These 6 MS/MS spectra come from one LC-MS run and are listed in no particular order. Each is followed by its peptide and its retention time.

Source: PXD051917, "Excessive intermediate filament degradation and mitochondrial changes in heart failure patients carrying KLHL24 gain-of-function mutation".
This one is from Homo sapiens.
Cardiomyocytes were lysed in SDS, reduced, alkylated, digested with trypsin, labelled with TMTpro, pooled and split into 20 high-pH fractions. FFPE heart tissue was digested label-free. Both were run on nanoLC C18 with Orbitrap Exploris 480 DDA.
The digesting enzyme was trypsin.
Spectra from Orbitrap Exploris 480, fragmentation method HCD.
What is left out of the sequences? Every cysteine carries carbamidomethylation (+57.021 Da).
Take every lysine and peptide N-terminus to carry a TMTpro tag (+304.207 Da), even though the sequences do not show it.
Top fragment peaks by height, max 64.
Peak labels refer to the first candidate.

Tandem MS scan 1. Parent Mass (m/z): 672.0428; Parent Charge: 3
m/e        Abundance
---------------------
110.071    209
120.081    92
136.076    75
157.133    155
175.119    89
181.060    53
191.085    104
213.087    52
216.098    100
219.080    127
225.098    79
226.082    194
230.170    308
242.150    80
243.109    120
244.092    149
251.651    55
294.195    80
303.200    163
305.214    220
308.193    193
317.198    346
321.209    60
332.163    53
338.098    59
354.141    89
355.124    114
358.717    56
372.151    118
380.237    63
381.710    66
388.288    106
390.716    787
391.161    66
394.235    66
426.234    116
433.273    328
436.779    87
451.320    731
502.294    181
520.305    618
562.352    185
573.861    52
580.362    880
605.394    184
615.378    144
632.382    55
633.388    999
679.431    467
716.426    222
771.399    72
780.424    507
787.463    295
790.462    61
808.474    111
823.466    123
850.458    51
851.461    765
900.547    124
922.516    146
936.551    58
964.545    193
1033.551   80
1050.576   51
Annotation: y1 = 451.320, y2 = 580.362, y3 = 679.431, y4 = 808.474, y5 = 922.516, y6 = 1050.576, b1 = 433.273, b2 = 520.305, b3 = 633.388, b4 = 780.424, b5 = 851.461, b6 = 964.545, y2-H2O = 562.352, y4-H2O = 790.462, y6-NH3 = 1033.551, b2-H2O = 502.294, b3-H2O = 615.378, b4-CH4SO = 716.426, b5-CH4SO = 787.463, b6-CH4SO = 900.547, a3 = 605.394, a5 = 823.466, a6 = 936.551, internal M[Oxidation]A-CO = 191.085, internal NE-CO = 216.098, internal M[Oxidation]A = 219.080, internal NE-H2O = 226.082, internal IQ = 242.150, internal QN = 243.109, internal NE = 244.092, internal IM[Oxidation]A = 332.163, internal QNE-H2O = 354.141, internal QNE = 372.151, cleaved tag = 305.214
ID: QSIM[Oxidation]AIQNEVEK (confidence 0.99)
Recorded at 88.9 min

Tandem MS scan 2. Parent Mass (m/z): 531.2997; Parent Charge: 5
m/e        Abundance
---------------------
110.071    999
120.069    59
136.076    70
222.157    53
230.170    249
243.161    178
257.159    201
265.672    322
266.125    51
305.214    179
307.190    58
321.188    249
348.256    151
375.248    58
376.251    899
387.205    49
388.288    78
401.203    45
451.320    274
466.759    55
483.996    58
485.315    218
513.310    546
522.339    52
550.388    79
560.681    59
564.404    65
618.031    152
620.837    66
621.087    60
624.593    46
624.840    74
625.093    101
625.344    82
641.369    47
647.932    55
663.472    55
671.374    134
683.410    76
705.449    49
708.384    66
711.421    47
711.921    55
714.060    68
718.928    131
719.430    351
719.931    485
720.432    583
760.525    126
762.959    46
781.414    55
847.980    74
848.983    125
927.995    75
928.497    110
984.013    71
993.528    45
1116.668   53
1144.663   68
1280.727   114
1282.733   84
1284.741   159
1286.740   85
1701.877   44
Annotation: y1 = 451.320, y2 = 550.388, y3 = 663.472, y4 = 760.525, y7^3 = 483.996, y8^3 = 522.339, y9^3 = 560.681, y11^3 = 618.031, y12^3 = 671.374, y13^3 = 714.060, b1 = 376.251, b2 = 513.310, b2^2 = 257.159, b3 = 641.369, b3^2 = 321.188, b4^2 = 401.203, a1 = 348.256, a2 = 485.315, internal HQ = 266.125, Imm-H = 110.071, cleaved tag = 305.214
ID: AHQCGDDDKTRPLVK (confidence 0.99)
Recorded at 62.0 min

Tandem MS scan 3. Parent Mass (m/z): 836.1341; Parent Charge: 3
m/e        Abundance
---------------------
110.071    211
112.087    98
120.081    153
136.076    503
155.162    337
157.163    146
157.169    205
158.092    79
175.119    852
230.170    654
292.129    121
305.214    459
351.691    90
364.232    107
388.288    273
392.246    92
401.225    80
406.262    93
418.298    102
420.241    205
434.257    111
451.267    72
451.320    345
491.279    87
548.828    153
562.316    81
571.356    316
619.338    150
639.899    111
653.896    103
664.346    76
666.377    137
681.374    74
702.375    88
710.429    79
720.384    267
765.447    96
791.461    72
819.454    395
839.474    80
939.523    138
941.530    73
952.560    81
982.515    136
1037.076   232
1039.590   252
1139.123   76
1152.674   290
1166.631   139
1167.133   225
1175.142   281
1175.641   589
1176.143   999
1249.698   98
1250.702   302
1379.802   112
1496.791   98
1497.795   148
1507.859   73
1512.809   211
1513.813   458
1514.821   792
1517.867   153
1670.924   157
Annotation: y1 = 175.119, y5 = 571.356, y6^2 = 364.232, y18^2 = 1037.076, b1 = 434.257, b2 = 491.279, b3 = 619.338, b4 = 720.384, b5 = 819.454, b6 = 982.515, y1-NH3 = 158.092, y6-NH3 = 710.429, y7-NH3 = 839.474, y7-NH3^2 = 420.241, y8-NH3 = 952.560, y9-NH3 = 1039.590, y10-NH3 = 1152.674, y12-NH3 = 1379.802, y13-NH3 = 1507.859, y14-NH3 = 1670.924, b4-H2O = 702.375, a1 = 406.262, a5 = 791.461, Imm-R-NH3 = 112.087, Imm-Y = 136.076, cleaved tag = 305.214
ID: EGQTVYQQVLSLERPSVLR (confidence 0.99)
Recorded at 108.6 min

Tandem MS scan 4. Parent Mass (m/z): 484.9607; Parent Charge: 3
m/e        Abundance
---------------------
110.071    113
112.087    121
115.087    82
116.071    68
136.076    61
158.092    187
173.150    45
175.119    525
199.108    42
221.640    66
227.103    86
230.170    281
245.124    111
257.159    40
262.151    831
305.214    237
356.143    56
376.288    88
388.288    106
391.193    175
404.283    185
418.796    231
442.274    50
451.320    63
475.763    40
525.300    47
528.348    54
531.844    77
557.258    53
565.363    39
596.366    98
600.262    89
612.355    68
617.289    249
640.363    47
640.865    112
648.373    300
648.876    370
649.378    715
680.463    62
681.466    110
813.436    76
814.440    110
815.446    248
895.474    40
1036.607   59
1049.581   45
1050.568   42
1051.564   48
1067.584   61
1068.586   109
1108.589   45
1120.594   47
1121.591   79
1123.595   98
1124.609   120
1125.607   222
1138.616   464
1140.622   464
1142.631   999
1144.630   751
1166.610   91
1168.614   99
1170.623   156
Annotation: y1 = 175.119, y2 = 262.151, y3 = 391.193, y5 = 617.289, y6 = 1049.581, y6^2 = 525.300, b1 = 404.283, b2^2 = 418.796, b4^2 = 531.844, b5^2 = 596.366, y1-NH3 = 158.092, y2-NH3 = 245.124, y5-NH3 = 600.262, a1 = 376.288, internal PEE = 356.143, Imm-R-NH3 = 112.087, cleaved tag = 305.214
ID: VKPEESR (confidence 0.99)
Recorded at 53.0 min

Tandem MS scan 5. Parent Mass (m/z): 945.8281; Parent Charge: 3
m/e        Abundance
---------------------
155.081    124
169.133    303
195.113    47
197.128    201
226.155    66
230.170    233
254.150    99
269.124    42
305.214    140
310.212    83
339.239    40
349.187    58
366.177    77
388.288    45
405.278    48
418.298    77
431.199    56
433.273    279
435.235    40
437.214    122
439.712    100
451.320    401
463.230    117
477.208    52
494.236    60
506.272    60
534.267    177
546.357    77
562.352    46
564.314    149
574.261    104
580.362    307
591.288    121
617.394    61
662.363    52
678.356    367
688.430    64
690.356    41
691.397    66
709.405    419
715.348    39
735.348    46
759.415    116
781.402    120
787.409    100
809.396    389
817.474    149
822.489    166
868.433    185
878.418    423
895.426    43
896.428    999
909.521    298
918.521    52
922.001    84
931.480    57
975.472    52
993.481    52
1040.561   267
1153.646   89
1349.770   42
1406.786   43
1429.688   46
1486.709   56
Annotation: y1 = 451.320, y2 = 580.362, y3 = 709.405, y4 = 822.489, y5 = 909.521, y6 = 1040.561, y7 = 1153.646, y9 = 1349.770, y10 = 1406.786, y15^2 = 922.001, b1 = 433.273, b2 = 564.314, b3 = 678.356, b4 = 809.396, b5 = 896.428, b6 = 993.481, b11 = 1429.688, b12 = 1486.709, y2-H2O = 562.352, y3-H2O = 691.397, b5-H2O = 878.418, b6-H2O = 975.472, a1 = 405.278, a4 = 781.402, a5 = 868.433, internal PG = 155.081, internal PV-CO = 169.133, internal PP = 195.113, internal PV = 197.128, internal GPV = 254.150, internal PGN = 269.124, internal PVI = 310.212, internal PPPG = 349.187, internal PPGN = 366.177, internal PPGNA = 437.214, internal PPPGN = 463.230, internal PPGNAG = 494.236, internal PPPGNA = 534.267, cleaved tag = 305.214
ID: QMNMSPPPGNAGPVIMSIEEK (confidence 0.99)
Recorded at 111.6 min

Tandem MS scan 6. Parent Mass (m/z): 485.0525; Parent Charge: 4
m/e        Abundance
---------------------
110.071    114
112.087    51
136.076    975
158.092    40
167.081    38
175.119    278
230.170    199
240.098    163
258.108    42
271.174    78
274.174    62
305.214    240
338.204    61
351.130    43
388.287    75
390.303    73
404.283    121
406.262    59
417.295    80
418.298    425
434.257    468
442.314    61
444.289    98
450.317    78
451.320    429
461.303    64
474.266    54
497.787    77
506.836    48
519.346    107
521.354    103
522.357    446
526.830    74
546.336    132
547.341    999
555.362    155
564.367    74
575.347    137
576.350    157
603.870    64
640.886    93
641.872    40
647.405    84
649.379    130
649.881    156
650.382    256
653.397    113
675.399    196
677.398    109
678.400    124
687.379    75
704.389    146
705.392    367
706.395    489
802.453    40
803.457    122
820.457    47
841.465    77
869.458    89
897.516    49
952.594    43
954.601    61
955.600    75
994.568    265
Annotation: y1 = 451.320, y2^2 = 442.314, y3^2 = 506.836, y4^2 = 555.362, y6^2 = 647.405, b1 = 434.257, b2 = 547.341, a1 = 406.262, a2 = 519.346, cleaved tag = 305.214
ID: ELPPSPEKK (confidence 0.99)
Recorded at 74.5 min